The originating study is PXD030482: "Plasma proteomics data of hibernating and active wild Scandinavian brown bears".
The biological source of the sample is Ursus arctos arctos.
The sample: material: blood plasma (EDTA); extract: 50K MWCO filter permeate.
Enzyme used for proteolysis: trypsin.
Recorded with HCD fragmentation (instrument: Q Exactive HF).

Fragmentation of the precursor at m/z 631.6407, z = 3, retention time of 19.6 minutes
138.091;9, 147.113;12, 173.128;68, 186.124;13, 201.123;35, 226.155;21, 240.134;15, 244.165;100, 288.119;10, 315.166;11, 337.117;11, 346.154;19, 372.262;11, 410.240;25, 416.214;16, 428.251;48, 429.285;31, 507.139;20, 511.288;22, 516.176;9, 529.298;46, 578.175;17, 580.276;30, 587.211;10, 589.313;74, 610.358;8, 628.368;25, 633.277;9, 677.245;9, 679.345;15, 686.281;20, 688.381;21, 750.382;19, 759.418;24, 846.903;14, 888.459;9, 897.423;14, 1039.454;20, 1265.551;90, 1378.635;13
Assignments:
* 147.11 = y1 +K
* 244.17 = y2 +P
* 372.26 = y3 +K
* 429.29 = y4 +G
* 589.31 = y5 +C[Carbamidomethyl]
* 688.38 = y6 +V
* 759.42 = y7 +A
* 888.46 = y8 +E
* 1039.45 = y9 +C[Trioxidation]
* 1265.55 = y11 +PE
* 633.28 = y11²⁺
* 1378.64 = y12 +L
* 846.90 = y15²⁺ +GEK
* 897.42 = y16²⁺ +T
* 201.12 = b2 +VT
* 628.37 = b6
* 226.16 = y2-H2O
* 240.13 = b3-H2O
* 610.36 = b6-H2O
* 173.13 = a2
* 186.12 = int. GK
* 288.12 = int. TGE
* 315.17 = int. GEK
* 346.15 = int. C[Carbamidomethyl]GK
* 416.21 = int. TGEK
* 428.25 = int. GEKL
* 507.14 = int. PEC[Trioxidation]E
* 578.18 = int. PEC[Trioxidation]EA
* 677.25 = int. PEC[Trioxidation]EAV
Rank 1: VTGEKLPEC[Trioxidation]EAVC[Carbamidomethyl]GKPK (probable)
Modifications: trioxidation on C9 and carbamidomethylation on C13; Chemical formula: C78H133N21O29S2; Theoretical neutral mass: 1891.9019 Da; Mass error: -0.9 ppm; Share of listed intensity explained: 78%; Bonds covered: 13 of 16; Measured neutral mass: 1891.900 Da; Order not shown by the fragments: G3-K5, P7-E8